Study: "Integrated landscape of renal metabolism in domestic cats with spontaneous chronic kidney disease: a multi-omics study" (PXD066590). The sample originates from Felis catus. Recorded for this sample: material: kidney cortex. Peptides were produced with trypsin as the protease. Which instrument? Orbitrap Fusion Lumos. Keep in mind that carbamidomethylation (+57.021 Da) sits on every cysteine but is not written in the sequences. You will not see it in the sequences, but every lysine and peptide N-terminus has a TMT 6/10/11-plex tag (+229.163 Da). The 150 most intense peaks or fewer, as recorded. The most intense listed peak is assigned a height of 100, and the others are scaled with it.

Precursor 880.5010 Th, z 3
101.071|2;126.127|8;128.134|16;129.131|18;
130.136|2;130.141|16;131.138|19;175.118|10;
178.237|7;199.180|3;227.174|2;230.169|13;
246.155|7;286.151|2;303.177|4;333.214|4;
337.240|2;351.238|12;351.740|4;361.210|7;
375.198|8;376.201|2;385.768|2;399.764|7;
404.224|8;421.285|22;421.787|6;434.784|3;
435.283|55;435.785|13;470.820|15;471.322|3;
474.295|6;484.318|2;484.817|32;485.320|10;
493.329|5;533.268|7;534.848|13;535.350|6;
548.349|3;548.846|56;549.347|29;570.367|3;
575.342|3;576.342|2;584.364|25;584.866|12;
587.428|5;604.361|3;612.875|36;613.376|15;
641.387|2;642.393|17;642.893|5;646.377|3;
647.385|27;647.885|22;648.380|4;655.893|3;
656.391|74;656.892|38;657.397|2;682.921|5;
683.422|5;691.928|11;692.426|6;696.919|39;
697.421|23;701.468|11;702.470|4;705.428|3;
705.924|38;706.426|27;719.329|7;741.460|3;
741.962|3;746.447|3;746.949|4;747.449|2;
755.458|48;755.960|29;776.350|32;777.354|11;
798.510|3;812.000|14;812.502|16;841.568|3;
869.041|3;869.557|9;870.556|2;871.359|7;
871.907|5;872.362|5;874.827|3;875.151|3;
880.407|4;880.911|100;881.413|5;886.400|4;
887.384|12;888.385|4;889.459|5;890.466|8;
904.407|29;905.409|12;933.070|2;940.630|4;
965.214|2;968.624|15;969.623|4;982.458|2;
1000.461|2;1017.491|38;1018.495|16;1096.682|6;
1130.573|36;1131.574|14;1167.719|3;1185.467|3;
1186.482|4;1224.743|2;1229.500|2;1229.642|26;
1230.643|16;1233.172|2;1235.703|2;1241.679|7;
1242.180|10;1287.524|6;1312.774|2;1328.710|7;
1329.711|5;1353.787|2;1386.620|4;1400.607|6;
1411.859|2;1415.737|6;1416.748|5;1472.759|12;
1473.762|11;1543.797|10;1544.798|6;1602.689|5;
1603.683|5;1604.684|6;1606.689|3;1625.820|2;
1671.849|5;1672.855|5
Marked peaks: imm Q at 101.071; reporter ion at 126.127; reporter ion at 128.134; reporter ion at 129.131; reporter ion at 130.136; reporter ion at 130.141; reporter ion at 131.138; y1 at 175.118; internal LL-CO at 199.180; internal LL at 227.174; intact tag at 230.169; y2-NH3 at 286.151; y2 at 303.177; b2^2 at 351.238; b2^2 iso1 at 351.740; b3^2 at 399.764; y3 at 404.224; b4^2 at 435.283; b4^2 iso1 at 435.785; b5^2 at 484.817; b5^2 iso1 at 485.320; y4 at 533.268; b6^2 at 548.846; b6^2 iso1 at 549.347; b7^2 at 584.364; b7^2 iso1 at 584.866; b1 at 587.428; b8-NH3^2 at 604.361; b8^2 at 612.875; b8^2 iso1 at 613.376; b9-H2O^2 at 647.385; b9-H2O^2 iso1 at 647.885; b9-H2O^2 iso2 at 648.380; b9^2 at 656.391; b9^2 iso1 at 656.892; b9^2 iso2 at 657.397; b10-H2O^2 at 696.919; b10-H2O^2 iso1 at 697.421; b2 at 701.468; b2 iso1 at 702.470; b10^2 at 705.924; b10^2 iso1 at 706.426; y6 at 719.329; b11-H2O^2 at 746.447; b11-NH3^2 at 746.949; b11-NH3^2 iso1 at 747.449; b11^2 at 755.458; b11^2 iso1 at 755.960; y7 at 776.350; y7 iso1 at 777.354; b12^2 at 812.000; b12^2 iso1 at 812.502; a4 at 841.568; b4 at 869.557; b4 iso1 at 870.556; precursor-NH3^3 at 874.827; y8-H2O at 886.400; y8-NH3 at 887.384; y8-NH3 iso1 at 888.385; y8 at 904.407; y8 iso1 at 905.409; a5 at 940.630; b5 at 968.624; b5 iso1 at 969.623; y9-NH3 at 1000.461; y9 at 1017.491; y9 iso1 at 1018.495; b6 at 1096.682; y10 at 1130.573; y10 iso1 at 1131.574; b7 at 1167.719; b8 at 1224.743; y11 at 1229.642; y11 iso1 at 1230.643; y12 at 1328.710; y12 iso1 at 1329.711; y13 at 1415.737; y13 iso1 at 1416.748; y14 at 1472.759; y14 iso1 at 1473.762; y15 at 1543.797; y15 iso1 at 1544.798; y16 at 1671.849; y16 iso1 at 1672.855
Possible sequences:
1) KNPAVQAGSVVLLQGGEETQR, secure
PTMs: only the fixed ones | Calculated mass: 2638.4808 Da | Mass error: +0.1 ppm | Bond coverage: 19 of 20 | Organism: Felis catus | Order not fixed by the main ion series: G16-E17
Looks chimeric with: MLTAQDMSYDEAR, charge 2, m/z 880.41; its peaks: y2 at 246.155; y3 at 375.198; b2 at 474.295; b3 at 575.342; b4 at 646.377; y7 at 871.359; b6 at 889.459